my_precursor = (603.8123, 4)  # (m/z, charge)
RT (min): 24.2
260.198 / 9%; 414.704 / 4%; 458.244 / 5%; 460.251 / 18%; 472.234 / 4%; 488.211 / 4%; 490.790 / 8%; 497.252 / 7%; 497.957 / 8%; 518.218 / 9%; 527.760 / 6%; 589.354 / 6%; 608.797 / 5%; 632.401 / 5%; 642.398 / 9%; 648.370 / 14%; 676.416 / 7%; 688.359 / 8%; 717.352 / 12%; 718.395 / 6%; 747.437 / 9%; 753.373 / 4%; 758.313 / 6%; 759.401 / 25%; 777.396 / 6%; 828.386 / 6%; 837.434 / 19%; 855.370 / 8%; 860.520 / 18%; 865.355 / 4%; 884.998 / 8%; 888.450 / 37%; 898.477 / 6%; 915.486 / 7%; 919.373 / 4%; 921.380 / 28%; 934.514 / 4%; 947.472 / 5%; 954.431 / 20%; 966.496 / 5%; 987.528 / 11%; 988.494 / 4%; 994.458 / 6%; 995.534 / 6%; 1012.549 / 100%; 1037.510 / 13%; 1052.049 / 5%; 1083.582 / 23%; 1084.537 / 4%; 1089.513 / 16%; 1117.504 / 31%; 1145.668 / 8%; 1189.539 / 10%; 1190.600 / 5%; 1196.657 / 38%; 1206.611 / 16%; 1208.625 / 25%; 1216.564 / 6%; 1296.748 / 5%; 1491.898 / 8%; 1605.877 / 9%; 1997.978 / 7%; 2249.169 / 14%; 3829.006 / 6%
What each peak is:
260.198 y2 +IK
642.398 y5 +RPE
915.486 y8 +SAD
458.244 y8^2+
1012.549 y9 +P
1083.582 y10 +A
1196.657 y11 +L
648.370 y12^2+ +V
497.957 y14^3+ +PV
1605.877 y16 +GG
884.998 y17^2+ +Y
2249.169 y21
921.380 b8
1117.504 b10 +PV
1216.564 b11 +V
608.797 b11^2+
898.477 y8-17
995.534 y9-17
1206.611 p^2+
Possible sequences:
1. YVDEHYGGPVVLAPSADRPEIK - 0.99
Mods: none
Share of listed intensity explained: 45%
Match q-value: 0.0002
Neutral mass: 2411.220 Da

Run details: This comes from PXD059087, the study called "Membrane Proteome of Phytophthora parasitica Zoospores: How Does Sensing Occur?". The sample comes from Phytophthora nicotianae. Experimental condition: material: zoospore flagella membrane fraction; time: zoospore stage; medium: V8 liquid medium, then 2% water agar for 7 days, zoospores released in water; extract: membrane-enriched (Mem-PER), SDS-PAGE gel band in-gel tryptic digest. The proteins were cleaved with trypsin. The mass spectrometer used for acquisition was timsTOF Pro.